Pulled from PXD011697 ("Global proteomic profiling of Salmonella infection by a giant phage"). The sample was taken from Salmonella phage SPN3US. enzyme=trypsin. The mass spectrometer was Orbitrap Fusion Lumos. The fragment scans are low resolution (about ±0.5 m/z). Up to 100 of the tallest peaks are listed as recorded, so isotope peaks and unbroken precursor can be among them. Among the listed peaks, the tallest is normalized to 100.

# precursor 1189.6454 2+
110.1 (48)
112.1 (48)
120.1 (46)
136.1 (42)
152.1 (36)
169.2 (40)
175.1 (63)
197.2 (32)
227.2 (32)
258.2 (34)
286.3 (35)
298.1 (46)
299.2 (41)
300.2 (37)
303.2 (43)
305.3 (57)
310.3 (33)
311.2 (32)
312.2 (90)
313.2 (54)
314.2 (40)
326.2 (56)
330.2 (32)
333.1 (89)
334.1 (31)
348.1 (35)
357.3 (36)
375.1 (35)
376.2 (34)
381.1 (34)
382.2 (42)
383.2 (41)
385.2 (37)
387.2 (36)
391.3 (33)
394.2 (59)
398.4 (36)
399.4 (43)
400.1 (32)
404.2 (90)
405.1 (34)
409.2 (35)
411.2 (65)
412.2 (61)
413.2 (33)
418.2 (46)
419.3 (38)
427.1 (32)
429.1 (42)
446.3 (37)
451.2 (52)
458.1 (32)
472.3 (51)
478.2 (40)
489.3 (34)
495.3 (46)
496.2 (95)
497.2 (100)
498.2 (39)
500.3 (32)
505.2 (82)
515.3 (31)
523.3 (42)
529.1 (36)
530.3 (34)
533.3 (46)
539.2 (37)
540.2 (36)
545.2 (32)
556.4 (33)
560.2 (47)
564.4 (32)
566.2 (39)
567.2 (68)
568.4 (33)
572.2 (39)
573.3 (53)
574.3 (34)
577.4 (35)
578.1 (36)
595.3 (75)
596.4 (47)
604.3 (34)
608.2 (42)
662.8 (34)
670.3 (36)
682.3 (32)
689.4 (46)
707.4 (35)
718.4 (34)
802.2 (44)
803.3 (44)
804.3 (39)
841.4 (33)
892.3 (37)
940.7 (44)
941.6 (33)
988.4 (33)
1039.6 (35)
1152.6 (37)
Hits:
1) FANAYLANITFLVHNALSLGTK | confident
Modifications: none | Chemical formula: C111H172N28O30 | Theoretical neutral mass: 2377.2794 Da | Share of listed intensity explained: 15% | Bonds covered: 8 of 21 | Protein's organism: Salmonella phage | Order not shown by the fragments: F1-N3, L6-F11, V13-N15, A16-L17, L19-K22
Assigned peaks: 418.2 -> y(4); 505.2 -> y(5); 689.4 -> y(7); 1039.6 -> y(10); 1152.6 -> y(11); 333.1 -> b(3); 404.2 -> b(4); 567.2 -> b(5); 110.1 -> imm(H); 136.1 -> imm(Y); 405.1 -> b(4) isotope; 568.4 -> b(5) isotope